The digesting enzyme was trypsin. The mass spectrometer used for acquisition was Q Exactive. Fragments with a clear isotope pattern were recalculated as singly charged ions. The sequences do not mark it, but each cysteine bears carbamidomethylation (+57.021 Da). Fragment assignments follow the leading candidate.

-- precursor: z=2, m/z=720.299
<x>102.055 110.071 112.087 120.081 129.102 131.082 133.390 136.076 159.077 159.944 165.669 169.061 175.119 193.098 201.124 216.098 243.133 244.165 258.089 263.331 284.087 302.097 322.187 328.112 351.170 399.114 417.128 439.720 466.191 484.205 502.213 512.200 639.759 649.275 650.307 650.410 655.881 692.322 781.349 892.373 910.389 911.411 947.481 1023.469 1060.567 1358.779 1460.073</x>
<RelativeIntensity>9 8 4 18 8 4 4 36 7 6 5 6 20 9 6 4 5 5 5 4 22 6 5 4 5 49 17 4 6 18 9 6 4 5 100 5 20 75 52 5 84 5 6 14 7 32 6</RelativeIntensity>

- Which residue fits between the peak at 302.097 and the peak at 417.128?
  They sit 115.031 apart, and that matches aspartate (D) (residue mass 115.027).

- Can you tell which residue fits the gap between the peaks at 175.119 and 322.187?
  The spacing comes out at 147.068. That corresponds to phenylalanine (F), residue mass 147.068.

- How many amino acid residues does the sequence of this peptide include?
  Residues: 12.

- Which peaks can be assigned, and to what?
  - y1, 175.119
- y2, 322.187
- y5, 650.307
- y6, 781.349
- y7, 910.389
- y8, 1023.469
- b3, 302.097
- b4, 417.128
- y7-H2O, 892.373
- b2-H2O, 169.061
- b3-H2O, 284.087
- b4-H2O, 399.114
- b5-H2O, 512.200
- a1, 102.055
- a2, 159.077
- internal-IE, 243.133
- internal-PC, 258.089
- imm(R-NH3), 112.087
- imm(F), 120.081

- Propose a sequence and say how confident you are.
  EGDDIEMPCAFR [firm]

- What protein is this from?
  V-set and transmembrane domain-containing protein 2B (VSTM2B, A6NLU5), residues 41 to 52.